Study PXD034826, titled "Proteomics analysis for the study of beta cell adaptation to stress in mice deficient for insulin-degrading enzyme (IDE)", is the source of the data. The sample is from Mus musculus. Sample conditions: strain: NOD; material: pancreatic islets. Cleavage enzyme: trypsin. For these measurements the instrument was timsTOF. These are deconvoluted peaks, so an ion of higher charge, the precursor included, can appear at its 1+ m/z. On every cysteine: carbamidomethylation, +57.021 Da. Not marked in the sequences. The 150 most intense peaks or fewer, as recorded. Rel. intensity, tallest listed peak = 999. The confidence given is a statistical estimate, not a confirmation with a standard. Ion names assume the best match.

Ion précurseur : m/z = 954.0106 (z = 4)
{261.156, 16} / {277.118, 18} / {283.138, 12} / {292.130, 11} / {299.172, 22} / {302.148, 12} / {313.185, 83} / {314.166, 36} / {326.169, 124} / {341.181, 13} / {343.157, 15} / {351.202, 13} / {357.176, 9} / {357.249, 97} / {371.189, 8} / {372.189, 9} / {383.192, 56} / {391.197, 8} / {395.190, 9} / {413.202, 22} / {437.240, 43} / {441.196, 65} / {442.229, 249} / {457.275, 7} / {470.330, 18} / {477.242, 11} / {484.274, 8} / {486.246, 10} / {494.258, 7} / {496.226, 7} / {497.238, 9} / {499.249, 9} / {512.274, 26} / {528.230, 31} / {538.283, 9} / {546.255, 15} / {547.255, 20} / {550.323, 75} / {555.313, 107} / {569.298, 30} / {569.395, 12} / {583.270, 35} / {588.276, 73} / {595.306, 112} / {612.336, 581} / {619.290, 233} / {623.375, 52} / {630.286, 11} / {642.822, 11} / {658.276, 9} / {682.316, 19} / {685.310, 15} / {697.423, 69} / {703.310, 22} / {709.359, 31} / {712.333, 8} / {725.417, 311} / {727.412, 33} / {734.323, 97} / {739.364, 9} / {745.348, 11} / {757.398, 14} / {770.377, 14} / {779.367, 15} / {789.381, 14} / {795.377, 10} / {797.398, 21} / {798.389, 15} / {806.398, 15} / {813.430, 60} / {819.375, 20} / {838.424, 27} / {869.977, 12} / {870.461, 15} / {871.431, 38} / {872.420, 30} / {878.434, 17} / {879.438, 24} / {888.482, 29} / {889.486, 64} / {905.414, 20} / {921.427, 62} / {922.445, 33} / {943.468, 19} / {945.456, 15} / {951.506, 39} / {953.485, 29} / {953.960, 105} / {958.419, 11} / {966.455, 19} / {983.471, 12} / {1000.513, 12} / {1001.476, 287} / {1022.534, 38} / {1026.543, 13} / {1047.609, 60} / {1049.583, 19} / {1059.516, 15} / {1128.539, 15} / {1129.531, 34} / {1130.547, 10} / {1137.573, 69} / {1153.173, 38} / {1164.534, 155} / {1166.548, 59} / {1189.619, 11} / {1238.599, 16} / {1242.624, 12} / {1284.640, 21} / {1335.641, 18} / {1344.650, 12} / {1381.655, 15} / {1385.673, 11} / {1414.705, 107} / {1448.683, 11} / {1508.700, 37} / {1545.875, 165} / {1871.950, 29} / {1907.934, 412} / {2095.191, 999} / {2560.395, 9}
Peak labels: y19 at 2095.191 | b10-NH3 at 1001.476 | y14 at 1545.875 | int. LDP at 326.169 | y3 at 357.249 | int. PPLQ[+0.9840]I at 550.323 | int. PFGTGQ at 588.276 | b9 at 921.427 | int. PPLQ[+0.9840] at 437.240 | y21++ at 1153.173 | b15 at 1508.700 | y4 at 470.330 | b8 at 806.398 | int. NLD at 343.157 | b8-NH3 at 789.381 | y5 at 569.395 | int. PFG at 302.148 | int. GQP at 283.138 | int. SFG at 292.130 | b4-H2O at 357.176
Ranking:
1. LSSSFGNLDPFGTGQPLPPLQ[+0.9840]IPQQSAQHSIVLPLK 50%